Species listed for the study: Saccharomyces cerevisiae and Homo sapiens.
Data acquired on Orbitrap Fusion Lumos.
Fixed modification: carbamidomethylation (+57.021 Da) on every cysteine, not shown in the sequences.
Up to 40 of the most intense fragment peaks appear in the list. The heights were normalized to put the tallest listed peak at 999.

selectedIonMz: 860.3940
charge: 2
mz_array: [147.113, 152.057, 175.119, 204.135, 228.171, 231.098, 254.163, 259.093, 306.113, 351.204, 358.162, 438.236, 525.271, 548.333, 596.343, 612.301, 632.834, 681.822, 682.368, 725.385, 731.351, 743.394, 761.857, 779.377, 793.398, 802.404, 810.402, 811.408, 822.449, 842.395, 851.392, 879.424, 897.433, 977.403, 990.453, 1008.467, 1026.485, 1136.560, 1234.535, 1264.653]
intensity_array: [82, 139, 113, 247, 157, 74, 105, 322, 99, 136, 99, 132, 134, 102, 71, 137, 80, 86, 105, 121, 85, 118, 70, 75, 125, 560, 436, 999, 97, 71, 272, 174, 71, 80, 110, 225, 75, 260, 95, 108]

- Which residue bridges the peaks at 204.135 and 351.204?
  Here the gap is 147.069, a match for phenylalanine (F) with its residue mass of 147.068.

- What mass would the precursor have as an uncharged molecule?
  1718.773 Da, which is the difference m/z − 1.00728 multiplied by 2.

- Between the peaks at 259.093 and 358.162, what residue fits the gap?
  Spacing 99.069 -> valine (V), residue mass 99.068.

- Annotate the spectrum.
  147.11  y1+
204.14  y2+
351.20  y3+
438.24  y4+
525.27  y5+
612.30  y6+
810.40  y8+
977.40  y9+
1234.54  y11+
681.82  y12++
731.35  y13++
259.09  b2+
358.16  b3+
743.39  b6+
879.42  y9-H3PO4+
1008.47  y10-H3PO4+
1136.56  y11-H3PO4+
1264.65  y12-H3PO4+
632.83  y12-H3PO4++
682.37  y13-H3PO4++
596.34  b5-H2O+
725.39  b6-H2O+
231.10  a2+
811.41  precursor-H3PO4++
851.39  precursor-H2O++
228.17  internal VK

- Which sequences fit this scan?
  EEVKKES(+79.97)PTSSSFGK
Confidence: high
Competing matches: none in contention

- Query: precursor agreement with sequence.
  The m/z should be 860.3955 in theory, so the error is -1.7 ppm.

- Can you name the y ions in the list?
  y1, y2, y3, y4, y5, y6, y8, y9, y11, y12 and y13.